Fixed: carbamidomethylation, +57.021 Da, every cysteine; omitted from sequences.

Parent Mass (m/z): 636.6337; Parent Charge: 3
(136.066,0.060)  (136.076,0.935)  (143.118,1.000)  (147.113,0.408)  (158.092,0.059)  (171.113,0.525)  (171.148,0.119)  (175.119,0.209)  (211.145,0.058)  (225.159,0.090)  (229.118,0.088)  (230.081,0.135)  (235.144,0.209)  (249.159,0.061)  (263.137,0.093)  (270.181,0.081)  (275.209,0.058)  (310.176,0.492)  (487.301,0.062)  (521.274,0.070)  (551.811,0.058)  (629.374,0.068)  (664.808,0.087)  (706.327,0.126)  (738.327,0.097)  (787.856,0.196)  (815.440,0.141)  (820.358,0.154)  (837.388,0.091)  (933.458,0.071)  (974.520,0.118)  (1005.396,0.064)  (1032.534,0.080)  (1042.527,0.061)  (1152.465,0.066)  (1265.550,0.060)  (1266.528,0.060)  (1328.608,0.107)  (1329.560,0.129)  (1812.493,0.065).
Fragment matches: y1 147.113; y2 310.176; y8++ 521.274; y11 1328.608; y11++ 664.808; y12++ 738.327; b2 171.113; b3 270.181; y12-CH4SO++ 706.327; a2 143.118; int(VY-CO) 235.144; int(VY) 263.137; immonium Y 136.076
Best candidate: AVVYM[Oxidation]GDDERGEFIYK
Match probability: 0.90
Matched intensity: 63%
Bonds covered: 7 of 15
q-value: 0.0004
Measured neutral mass: 1906.879 Da
Residues the ladder does not order: A1-V2, G6-D8, E9-I14

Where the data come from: The sample was digested using trypsin. Recorded with HCD fragmentation (instrument: Q Exactive).